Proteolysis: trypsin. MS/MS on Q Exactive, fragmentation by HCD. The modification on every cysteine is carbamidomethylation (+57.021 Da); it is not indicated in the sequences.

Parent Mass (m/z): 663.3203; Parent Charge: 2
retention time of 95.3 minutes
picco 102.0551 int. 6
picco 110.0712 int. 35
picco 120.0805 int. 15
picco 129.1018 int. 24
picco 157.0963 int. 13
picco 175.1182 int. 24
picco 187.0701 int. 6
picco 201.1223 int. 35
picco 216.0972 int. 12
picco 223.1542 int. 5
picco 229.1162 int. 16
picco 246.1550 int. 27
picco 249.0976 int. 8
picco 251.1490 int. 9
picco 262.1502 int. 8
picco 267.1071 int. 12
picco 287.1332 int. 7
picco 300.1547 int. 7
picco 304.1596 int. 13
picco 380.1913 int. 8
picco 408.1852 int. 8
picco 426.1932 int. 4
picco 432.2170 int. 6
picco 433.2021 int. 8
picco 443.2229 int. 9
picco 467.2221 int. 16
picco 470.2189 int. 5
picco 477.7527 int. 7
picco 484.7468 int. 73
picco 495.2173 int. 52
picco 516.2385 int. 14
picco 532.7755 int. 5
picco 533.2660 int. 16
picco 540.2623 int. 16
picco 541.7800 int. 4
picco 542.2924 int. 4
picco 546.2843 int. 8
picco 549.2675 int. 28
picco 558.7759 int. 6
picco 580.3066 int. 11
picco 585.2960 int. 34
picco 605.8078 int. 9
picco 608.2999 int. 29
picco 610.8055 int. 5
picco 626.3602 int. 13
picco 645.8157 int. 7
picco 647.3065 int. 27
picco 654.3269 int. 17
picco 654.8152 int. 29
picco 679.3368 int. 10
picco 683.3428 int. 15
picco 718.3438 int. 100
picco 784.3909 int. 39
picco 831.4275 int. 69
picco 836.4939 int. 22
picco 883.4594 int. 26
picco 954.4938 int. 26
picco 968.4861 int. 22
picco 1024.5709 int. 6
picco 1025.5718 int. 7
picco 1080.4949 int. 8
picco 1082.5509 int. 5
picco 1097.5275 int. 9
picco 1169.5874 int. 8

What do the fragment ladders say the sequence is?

With m/z 663.3203 and charge 2+, the precursor has a neutral mass of 1324.626 Da.

Here is the y series, read from the C-terminus and starting from water plus a proton (19.018):
y1 175.1182: +156.1004 = R
y2 246.1550: +71.0368 = A
y? 432.2170: +186.0620 = a gap that may be W, or A + D, or E + G (this step gives no order)
y? 533.2660: +101.0490 = T
y? 647.3065: +114.0405 = N
y? 718.3438: +71.0373 = A
y? 831.4275: +113.0837 = L/I
y? 968.4861: +137.0586 = H
y? 1097.5275: +129.0414 = E
Between the last y ion and the whole peptide (MH+): 228.11 = a gap that may be D + L/I, or E + V, or M + P, or N + N (this step gives no order)

b fragments, read from the N-terminus, starting with one proton (1.007):
b2 229.1162: +228.1089 = a gap that may be D + L/I, or E + V, or M + P (this step gives no order)
b4 495.2173: +266.1011 = a gap that may be E + H (this step gives no order)
b5 608.2999: +113.0826 = L/I
b6 679.3368: +71.0369 = A
b? 1080.4949: +401.1581 = a stretch that the mass alone does not identify
MH+ less water exceeds the last b ion by 227.13, corresponding to a gap that may be A + R, or L/I + N, or Q + V (this step gives no order)

These singly charged ions give only part of the sequence: [gap 228.1089]EHLANT[gap 186.0620]AR. Read L as L or I.

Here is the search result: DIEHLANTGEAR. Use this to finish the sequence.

Gap 228.1089 -> DI (228.111)
Gap 186.0620 -> GE (186.064)
The whole peptide comes to 1324.637 Da, against 1324.626 measured.

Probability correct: 90%
Assignments:
mz,ion
102.0551,Imm-E
110.0712,Imm-H
175.1182,y1+
187.0701,int(GE)
201.1223,a2+
216.0972,int(NT)
223.1542,int(HL-CO)
229.1162,b2+
246.1550,y2+
249.0976,int(EH-H2O)
251.1490,int(HL)
267.1071,int(EH)
287.1332,int(ANT)
380.1913,int(IEH)
432.2170,y4+
467.2221,b9-H2O++
484.7468,y9++
495.2173,b4+
516.2385,y5-NH3+
533.2660,y5+
540.2623,y10-H2O++
549.2675,y10++
580.3066,a5+
605.8078,y11++
608.2999,b5+
647.3065,y6+
654.8152,precursor-NH3++
679.3368,b6+
718.3438,y7+
831.4275,y8+
968.4861,y9+
1080.4949,b10+
1097.5275,y10+
Another precursor seems to contribute: GVSQAVTHIEER/2 at m/z 663.34, with b2+ 157.0963, y2+ 304.1596, y3+ 433.2021, b5+ 443.2229, b6+ 542.2924, y4+ 546.2843, y5+ 683.3428, y6+ 784.3909, y7+ 883.4594, y8+ 954.4938, y9+ 1082.5509, y10+ 1169.5874